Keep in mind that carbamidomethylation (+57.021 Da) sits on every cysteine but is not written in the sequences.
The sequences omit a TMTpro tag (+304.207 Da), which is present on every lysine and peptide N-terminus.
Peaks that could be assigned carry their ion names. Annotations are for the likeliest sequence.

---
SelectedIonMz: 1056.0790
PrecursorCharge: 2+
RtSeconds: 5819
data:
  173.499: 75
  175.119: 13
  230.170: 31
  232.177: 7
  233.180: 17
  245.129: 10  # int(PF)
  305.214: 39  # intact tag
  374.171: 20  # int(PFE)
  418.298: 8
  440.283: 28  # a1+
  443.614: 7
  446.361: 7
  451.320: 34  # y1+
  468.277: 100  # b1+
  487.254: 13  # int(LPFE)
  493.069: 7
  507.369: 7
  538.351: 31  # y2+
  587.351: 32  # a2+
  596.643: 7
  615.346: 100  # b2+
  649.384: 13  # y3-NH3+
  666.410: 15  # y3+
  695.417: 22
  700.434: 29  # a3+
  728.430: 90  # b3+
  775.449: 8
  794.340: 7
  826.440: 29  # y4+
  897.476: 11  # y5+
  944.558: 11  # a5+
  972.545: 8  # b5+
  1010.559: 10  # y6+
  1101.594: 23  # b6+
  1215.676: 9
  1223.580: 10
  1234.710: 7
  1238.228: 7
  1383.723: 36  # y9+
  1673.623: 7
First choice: YFLPFELACQSK 0.99
Modified residues: only the fixed ones | Molecular formula: C87[13C]14H153N17[15N]4O25S | Error: +0.8 ppm | Bonds covered: 10 of 11 | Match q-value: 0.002 | Precursor neutral mass: 2110.143 Da | Residues the ladder does not order: P4-F5

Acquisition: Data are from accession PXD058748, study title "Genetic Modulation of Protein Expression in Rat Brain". The sample material stems from Rattus norvegicus. Conditions of this sample: material: whole brain. The proteins had been digested by trypsin. How were the spectra acquired? On Orbitrap Fusion, using HCD.